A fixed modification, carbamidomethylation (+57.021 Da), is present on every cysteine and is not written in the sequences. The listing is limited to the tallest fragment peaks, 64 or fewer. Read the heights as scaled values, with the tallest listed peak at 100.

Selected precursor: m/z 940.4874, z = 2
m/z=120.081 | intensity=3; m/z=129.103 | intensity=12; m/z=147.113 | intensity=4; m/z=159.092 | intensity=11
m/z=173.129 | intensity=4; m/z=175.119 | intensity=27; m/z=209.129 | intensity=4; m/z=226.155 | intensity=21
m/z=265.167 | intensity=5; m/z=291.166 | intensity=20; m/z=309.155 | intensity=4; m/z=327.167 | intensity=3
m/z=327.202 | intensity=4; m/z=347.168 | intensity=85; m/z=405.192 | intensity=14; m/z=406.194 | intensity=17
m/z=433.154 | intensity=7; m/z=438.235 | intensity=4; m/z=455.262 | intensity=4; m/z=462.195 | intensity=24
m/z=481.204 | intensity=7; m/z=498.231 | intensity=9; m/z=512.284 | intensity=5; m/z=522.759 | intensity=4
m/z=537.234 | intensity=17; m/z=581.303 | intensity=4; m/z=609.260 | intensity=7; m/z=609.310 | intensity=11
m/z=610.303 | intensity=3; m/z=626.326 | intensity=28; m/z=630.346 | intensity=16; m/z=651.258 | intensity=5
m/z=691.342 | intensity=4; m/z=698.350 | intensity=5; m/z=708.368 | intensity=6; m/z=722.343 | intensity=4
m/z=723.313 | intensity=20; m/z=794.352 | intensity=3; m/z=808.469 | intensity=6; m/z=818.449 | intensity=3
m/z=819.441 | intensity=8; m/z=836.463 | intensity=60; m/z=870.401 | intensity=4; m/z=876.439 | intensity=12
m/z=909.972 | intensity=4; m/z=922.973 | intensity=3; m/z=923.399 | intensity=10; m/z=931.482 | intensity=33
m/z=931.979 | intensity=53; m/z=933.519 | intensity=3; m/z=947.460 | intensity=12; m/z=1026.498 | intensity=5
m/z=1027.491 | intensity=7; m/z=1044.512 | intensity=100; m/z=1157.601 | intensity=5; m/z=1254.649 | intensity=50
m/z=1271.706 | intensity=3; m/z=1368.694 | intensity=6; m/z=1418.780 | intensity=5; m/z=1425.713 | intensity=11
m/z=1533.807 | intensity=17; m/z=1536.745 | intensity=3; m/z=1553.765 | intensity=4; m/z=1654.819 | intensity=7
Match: KPTQGNPLPPQIFN[Deamidated]GDR - 99%
Molecular formula: C83H130N24O26 | Monoisotopic mass: 1878.9588 Da | Cleavages seen: 14 of 16 | Organism: Homo sapiens | Measured neutral mass: 1878.960 Da | Residues whose order the peaks leave open: P10-Q11, G15-D16
What each peak is: [(175.119, "y1+"), (347.168, "y3+"), (462.195, "y4+"), (609.260, "y5+"), (722.343, "y6+"), (947.460, "y8+"), (1044.512, "y9+"), (522.759, "y9++"), (1157.601, "y10+"), (1254.649, "y11+"), (1368.694, "y12+"), (1425.713, "y13+"), (1553.765, "y14+"), (1654.819, "y15+"), (876.439, "y16++"), (226.155, "b2+"), (327.202, "b3+"), (455.262, "b4+"), (512.284, "b5+"), (626.326, "b6+"), (836.463, "b8+"), (933.519, "b9+"), (1271.706, "b12+"), (1418.780, "b13+"), (1533.807, "b14+"), (1026.498, "y9-H2O+"), (1027.491, "y9-NH3+"), (1536.745, "y14-NH3+"), (209.129, "b2-NH3+"), (438.235, "b4-NH3+"), (818.449, "b8-H2O+"), (819.441, "b8-NH3+"), (808.469, "a8+"), (931.482, "prec-H2O++"), (931.979, "prec-NH3++"), (309.155, "PTQ-H2O internal"), (327.167, "PTQ internal"), (498.231, "PTQGN internal"), (698.350, "PPQIFN[Deamidated] internal"), (120.081, "imm. F")]

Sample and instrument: The sample comes from Homo sapiens. Recorded for this sample: material: kidney tissue; method: LC-MS/MS, Q Exactive HF. Peptides were generated by digestion with trypsin. Tandem mass spectra were obtained by HCD.